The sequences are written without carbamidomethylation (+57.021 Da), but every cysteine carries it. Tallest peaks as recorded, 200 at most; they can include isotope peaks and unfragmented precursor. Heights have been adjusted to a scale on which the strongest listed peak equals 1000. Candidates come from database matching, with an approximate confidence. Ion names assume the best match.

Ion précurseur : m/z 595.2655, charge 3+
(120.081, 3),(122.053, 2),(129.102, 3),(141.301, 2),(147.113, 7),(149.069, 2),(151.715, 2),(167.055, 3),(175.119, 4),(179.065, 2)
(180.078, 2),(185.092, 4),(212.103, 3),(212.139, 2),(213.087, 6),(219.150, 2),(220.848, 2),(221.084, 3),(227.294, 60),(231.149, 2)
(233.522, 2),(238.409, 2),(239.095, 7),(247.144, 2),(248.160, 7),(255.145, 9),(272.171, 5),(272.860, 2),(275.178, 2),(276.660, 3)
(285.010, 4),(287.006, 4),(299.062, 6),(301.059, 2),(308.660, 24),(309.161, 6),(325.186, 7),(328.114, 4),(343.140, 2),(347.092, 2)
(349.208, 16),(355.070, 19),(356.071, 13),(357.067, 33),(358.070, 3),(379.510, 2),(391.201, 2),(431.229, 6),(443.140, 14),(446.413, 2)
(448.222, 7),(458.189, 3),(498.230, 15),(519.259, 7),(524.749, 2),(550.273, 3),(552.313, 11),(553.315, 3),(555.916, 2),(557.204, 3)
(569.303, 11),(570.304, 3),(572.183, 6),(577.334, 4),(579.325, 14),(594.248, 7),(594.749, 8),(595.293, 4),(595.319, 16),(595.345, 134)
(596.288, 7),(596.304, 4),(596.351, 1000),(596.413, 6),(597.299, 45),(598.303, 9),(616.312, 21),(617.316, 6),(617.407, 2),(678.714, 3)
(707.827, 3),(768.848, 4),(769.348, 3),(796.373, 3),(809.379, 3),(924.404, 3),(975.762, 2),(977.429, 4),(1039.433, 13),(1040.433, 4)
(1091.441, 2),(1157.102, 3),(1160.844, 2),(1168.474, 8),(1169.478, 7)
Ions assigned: 129.102 is y1-H2O, 147.113 is y1, 276.660 is y6-CH4SO++, 308.660 is y6++, 309.161 is y6++ isotope, 328.114 is internal PDD, 391.201 is y3, 443.140 is internal PDDD, 448.222 is y4, 498.230 is b4, 519.259 is y5, 552.313 is y6-CH4SO, 553.315 is y6-CH4SO isotope, 569.303 is a5, 570.304 is a5 isotope, 572.183 is internal PDDDE, 597.299 is b5, 598.303 is b5 isotope, 616.312 is y6, 617.316 is y6 isotope, 809.379 is b7, 924.404 is b8, 1039.433 is b9, 1040.433 is b9 isotope, 1168.474 is b10, 1169.478 is b10 isotope
Plausible peptides:
1. RPDEVPDDDEPAGPM(ox)K, near certain
Modified residues: oxidation on M15; Chemical formula: C73H114N20O30S; Explained intensity: 14%; Bond coverage: 10 of 15; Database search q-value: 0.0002; From protein: Neuroplastin (NPTN, Q9Y639); Residues: 365-380; Taxon: Homo sapiens; Neutral mass: 1782.775 Da; Residues the ladder does not order: R1-E4, P6-D7, P14-M15

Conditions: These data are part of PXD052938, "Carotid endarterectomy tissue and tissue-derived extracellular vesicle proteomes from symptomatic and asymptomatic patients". The sample originates from Homo sapiens. Proteins were digested with trypsin. For these measurements the instrument was Orbitrap Exploris 480 and fragmentation was done by HCD.